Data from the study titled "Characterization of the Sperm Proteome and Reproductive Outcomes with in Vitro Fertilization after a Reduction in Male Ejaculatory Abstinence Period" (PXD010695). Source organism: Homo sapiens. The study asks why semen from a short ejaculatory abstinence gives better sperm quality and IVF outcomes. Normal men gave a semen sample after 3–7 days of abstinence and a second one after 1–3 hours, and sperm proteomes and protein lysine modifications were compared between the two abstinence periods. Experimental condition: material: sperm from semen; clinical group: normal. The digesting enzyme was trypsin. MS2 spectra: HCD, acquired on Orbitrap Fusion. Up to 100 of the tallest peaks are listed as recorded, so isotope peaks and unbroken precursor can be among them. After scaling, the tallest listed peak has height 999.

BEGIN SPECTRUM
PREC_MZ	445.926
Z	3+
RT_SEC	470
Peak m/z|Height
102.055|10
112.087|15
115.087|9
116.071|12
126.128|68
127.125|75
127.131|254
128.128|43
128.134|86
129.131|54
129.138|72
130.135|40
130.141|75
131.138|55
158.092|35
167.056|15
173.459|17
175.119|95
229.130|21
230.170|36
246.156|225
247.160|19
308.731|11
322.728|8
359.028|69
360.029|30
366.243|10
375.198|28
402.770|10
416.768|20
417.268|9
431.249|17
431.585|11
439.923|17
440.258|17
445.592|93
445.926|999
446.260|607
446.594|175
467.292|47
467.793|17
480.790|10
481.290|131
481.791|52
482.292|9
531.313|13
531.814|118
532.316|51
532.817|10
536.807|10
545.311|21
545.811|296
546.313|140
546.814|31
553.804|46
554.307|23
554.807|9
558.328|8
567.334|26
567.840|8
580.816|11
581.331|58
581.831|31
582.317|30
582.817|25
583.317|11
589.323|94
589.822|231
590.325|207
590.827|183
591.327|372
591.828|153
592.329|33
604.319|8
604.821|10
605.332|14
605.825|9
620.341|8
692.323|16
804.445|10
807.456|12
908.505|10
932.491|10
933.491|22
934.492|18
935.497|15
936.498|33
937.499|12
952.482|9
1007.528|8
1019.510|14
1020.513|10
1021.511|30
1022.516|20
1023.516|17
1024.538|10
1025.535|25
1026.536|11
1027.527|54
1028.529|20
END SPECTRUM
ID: [+229.1629]-GK[+229.1629]STEEAR, 99%
Bonds covered: 6 of 7 | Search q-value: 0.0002 | Protein: Glucose-6-phosphate isomerase (GPI, P06744)
Marked peaks:
mz,ion
175.119,y1
246.156,y2
375.198,y3
692.323,y6
322.728,b2++
366.243,b3++
416.768,b4++
481.290,b5++
545.811,b6++
581.331,b7++
158.092,y1-NH3
229.130,y2-NH3
536.807,b6-H2O++
439.923,precursor-H2O+++
445.926,precursor+++
102.055,immonium E
112.087,immonium R-NH3
230.170,tag ion
126.128,reporter
127.125,reporter
127.131,reporter
128.128,reporter
128.134,reporter
129.131,reporter
129.138,reporter
130.135,reporter
130.141,reporter
131.138,reporter
247.160,y2 13C
417.268,b4++ 13C
440.258,precursor-H2O+++ 13C
446.260,precursor+++ 13C
446.594,precursor+++ 13C2
481.791,b5++ 13C
482.292,b5++ 13C2
546.313,b6++ 13C
546.814,b6++ 13C2
581.831,b7++ 13C